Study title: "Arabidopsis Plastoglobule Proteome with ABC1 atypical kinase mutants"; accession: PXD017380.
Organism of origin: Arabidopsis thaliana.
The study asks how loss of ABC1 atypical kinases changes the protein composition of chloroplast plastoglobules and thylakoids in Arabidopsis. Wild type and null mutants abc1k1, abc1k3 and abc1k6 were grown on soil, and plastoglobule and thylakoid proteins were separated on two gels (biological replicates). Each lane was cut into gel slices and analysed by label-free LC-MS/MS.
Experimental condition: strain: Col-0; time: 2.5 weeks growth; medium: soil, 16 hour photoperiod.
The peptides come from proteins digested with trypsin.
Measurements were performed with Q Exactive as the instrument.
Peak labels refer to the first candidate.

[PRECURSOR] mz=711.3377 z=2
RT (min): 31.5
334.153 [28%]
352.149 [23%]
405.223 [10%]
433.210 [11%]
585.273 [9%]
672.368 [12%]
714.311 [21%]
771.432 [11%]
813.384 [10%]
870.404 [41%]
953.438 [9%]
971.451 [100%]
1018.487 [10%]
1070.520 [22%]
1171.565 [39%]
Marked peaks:
585.273	y4
714.311	y5
813.384	y6
870.404	y7
971.451	y8
1070.520	y9
1171.565	y10
352.149	b3
953.438	y8-H2O
433.210	b4-H2O
Peptide candidates:
#1 SYTVTGVEM(diox)FQK (probable, 85%)
Calculated monoisotopic mass: 1420.6544 Da
Backbone bonds with an ion: 7 of 11
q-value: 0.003
Neutral mass: 1420.661 Da
Order not fixed by the main ion series: S1-Y2, M9-K12